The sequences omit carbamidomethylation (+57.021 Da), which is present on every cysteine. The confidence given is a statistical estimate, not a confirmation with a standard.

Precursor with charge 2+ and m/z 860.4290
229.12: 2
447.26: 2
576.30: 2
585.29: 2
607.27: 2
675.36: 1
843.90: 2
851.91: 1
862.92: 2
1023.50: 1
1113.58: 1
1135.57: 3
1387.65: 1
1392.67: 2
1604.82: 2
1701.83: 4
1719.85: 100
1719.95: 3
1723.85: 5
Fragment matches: {"b_2": 229.12, "y_4": 447.26, "y_5": 576.30, "b_6": 607.27, "y_6": 675.36, "precursor-NH3²⁺": 851.91, "y_10": 1113.58, "b_13": 1387.65, "y_13": 1392.67, "y_15": 1604.82, "precursor": 1719.85}
ID: DLVEGAPQNVVENVSK plus a sodium ion in place of a proton (+21.982 Da), site not determined [uncertain, 40%]

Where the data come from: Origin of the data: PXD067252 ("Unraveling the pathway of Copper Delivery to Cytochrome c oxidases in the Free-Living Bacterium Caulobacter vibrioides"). The sample originates from Caulobacter vibrioides NA1000. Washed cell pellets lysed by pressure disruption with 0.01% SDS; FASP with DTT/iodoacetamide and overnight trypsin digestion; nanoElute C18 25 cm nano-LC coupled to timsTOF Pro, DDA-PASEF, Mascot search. Sample details: strain: NA1000; material: whole cells. Cleaved with trypsin. Instrument | timsTOF Pro.